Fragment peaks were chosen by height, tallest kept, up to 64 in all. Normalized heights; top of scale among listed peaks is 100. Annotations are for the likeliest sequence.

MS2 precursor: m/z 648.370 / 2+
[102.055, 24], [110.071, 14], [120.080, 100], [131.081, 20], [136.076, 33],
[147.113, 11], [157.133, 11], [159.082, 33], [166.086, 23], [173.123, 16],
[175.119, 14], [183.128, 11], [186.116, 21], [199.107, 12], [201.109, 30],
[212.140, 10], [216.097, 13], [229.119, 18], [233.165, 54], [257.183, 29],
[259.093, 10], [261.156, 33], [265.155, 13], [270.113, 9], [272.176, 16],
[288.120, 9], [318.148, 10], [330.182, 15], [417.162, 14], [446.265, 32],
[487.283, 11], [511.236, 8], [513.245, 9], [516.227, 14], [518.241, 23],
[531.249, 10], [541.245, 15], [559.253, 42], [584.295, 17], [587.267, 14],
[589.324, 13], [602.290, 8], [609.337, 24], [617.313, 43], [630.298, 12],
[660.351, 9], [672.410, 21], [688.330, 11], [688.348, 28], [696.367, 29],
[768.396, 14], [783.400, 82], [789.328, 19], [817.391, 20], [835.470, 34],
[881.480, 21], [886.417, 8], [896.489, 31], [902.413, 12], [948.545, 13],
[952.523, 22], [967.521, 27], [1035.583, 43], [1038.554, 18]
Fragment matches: {"y1": 147.113, "y6": 672.410, "y7": 835.470, "y8": 948.545, "b2": 261.156, "b9": 1035.583, "b3-18": 330.182, "a2": 233.165, "imm F": 120.080, "imm Y": 136.076}
Best hit: FLSLYGQLLNK (firm)
Modified residues: none
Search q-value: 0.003
Neutral mass: 1294.725 Da
Specificity: one end was not made by the enzyme

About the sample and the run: Enzyme: trypsin.